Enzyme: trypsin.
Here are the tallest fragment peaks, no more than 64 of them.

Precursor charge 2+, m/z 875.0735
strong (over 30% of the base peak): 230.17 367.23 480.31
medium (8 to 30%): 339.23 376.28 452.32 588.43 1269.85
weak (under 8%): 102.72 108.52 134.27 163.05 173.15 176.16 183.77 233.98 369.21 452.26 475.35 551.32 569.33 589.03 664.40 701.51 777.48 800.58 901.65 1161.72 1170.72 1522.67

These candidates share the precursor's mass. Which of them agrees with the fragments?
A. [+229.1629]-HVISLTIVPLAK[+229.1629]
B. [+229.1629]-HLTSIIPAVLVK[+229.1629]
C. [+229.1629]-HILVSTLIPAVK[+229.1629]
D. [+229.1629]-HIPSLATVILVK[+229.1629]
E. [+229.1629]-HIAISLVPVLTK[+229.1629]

The answer is D. In terms of matched b and y ions, the counts are 2 for A, 7 for B, 5 for C, 11 for D and 4 for E.

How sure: almost certain
Fragment matches: y1 at 376.28 | y2 at 475.35 | y3 at 588.43 | y4 at 701.51 | y5 at 800.58 | y10 at 1269.85 | b1 at 367.23 | b2 at 480.31 | b4 at 664.40 | b5 at 777.48 | b9 at 1161.72 | a1 at 339.23 | a2 at 452.32 | internal PSLA at 369.21 | internal PSLATV at 569.33 | cleaved tag at 230.17